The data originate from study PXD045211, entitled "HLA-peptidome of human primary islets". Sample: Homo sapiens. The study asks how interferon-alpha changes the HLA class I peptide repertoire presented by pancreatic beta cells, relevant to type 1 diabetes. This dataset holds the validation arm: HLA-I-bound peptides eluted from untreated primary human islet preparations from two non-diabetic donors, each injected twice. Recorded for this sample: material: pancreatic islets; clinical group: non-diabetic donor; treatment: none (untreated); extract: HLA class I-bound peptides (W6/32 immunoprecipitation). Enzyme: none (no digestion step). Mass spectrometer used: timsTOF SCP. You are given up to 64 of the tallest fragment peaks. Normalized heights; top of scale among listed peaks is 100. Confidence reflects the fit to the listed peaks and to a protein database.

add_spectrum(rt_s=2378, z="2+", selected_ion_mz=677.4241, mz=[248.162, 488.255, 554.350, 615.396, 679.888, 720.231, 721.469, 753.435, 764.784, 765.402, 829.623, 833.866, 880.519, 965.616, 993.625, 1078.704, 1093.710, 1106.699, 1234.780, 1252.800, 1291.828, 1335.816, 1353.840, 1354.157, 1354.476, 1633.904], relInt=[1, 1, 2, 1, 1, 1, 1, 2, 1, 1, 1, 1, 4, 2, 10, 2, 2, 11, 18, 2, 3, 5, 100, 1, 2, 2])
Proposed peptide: FLVVRHQLLKT
Posterior probability: 0.99
PTMs: none
Molecular formula: C64H108N18O14
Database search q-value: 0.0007
From protein: Cytochrome c oxidase subunit 7C, mitochondrial (COX7C, P15954)
Species: Homo sapiens
Order taken from the database: F1-L2, V3-R5, H6-Q7
Peak annotations: 248.16 y2+ | 1093.71 y9+ | 615.40 b5+ | 880.52 b7+ | 993.63 b8+ | 1106.70 b9+ | 1234.78 b10+ | 965.62 a8+ | 1078.70 a9+ | 1353.84 parent+